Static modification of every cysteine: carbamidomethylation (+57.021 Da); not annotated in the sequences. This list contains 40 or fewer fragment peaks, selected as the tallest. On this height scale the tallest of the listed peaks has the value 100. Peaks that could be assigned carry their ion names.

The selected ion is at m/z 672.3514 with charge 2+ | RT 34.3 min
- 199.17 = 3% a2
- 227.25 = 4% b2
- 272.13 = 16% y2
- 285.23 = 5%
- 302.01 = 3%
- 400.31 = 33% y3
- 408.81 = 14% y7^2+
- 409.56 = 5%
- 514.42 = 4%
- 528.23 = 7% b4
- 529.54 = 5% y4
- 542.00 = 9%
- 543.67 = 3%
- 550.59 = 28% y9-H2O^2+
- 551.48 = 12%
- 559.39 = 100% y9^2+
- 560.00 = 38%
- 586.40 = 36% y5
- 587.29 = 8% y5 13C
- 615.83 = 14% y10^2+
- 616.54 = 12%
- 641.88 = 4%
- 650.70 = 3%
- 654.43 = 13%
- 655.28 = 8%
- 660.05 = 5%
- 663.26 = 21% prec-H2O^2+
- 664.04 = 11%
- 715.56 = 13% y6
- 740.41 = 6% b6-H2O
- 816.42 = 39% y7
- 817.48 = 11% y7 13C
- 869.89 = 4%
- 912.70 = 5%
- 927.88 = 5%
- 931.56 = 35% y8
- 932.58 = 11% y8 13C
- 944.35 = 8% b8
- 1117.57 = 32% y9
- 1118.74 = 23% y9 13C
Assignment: LLWDTEGEKPR 0.99
Mass error: +0.1 ppm | Explained intensity: 76% | Backbone bonds with an ion: 9 of 10 | Order not shown by the fragments: P10-R11

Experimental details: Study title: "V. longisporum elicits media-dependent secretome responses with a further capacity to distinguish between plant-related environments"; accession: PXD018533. Derived from Verticillium longisporum. Recorded for this sample: strain: Vl43; material: culture supernatant (exoproteome); medium: simulated xylem medium; time: 4 days in test medium after 4 days pre-culture. Digestion of the proteins employed trypsin. Instrument: LTQ Orbitrap Velos (fragmentation by CID). Fragment m/z values are accurate only to about 0.5.